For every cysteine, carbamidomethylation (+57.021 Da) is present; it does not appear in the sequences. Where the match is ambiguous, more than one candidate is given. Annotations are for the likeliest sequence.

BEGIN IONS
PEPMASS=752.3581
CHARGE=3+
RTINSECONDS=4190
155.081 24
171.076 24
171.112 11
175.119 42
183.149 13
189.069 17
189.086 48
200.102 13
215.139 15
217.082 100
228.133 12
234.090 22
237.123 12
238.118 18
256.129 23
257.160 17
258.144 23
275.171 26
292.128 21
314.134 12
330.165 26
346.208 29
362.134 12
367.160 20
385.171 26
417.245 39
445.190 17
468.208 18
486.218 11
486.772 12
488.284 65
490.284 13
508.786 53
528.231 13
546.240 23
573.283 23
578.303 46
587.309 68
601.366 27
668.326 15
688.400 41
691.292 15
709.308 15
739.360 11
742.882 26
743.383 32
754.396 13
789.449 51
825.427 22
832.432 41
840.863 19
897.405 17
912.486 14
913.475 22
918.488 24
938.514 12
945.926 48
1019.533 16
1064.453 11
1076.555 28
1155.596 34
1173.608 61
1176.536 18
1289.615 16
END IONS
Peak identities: 155.081 = internal-PG | 189.086 = a2 | 200.102 = internal-AQ | 217.082 = b2 | 238.118 = internal-SAP-H2O | 256.129 = internal-SAP | 257.160 = y2-H2O | 258.144 = y2-NH3 | 275.171 = y2 | 292.128 = internal-YQ | 330.165 = b3 | 346.208 = y3 | 385.171 = internal-PGTE | 417.245 = y4 | 445.190 = b4 | 486.218 = internal-PGTET | 488.284 = y5 | 528.231 = b5-H2O | 546.240 = b5 | 578.303 = y12-H2O(2+) | 587.309 = y12(2+) | 601.366 = y6 | 688.400 = y7 | 691.292 = b6-H2O | 709.308 = b6 | 789.449 = y8 | 918.488 = y9 | 1019.533 = y10 | 1064.453 = b10-H2O | 1076.555 = y11 | 1155.596 = y12-H2O | 1173.608 = y12
Suggested sequence: SELDTYQSSAPGTETSIAAAQK (almost certain, 99%)
Molecular formula: C94H151N25O39; Calculated mass: 2254.0601 Da; Precursor mass error: -3.4 ppm; Matched intensity: 60%; Bonds covered: 16 of 21; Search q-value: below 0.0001; Protein: Oligopeptide ABC transporter, periplasmic oligopeptide-binding protein (SPO0706, Q5LVJ5); Location: 603-624; Protein's organism: Ruegeria pomeroyi; Neutral mass: 2254.052 Da

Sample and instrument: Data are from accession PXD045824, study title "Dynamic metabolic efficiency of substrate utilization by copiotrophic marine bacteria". Species listed for the study: Alteromonas macleodii and Ruegeria pomeroyi DSS-3. Conditions of this sample: strain: DSS-3; material: cells; medium: glucose + acetate. Proteolytic enzyme: trypsin. Mass spectrometer used: Orbitrap Fusion.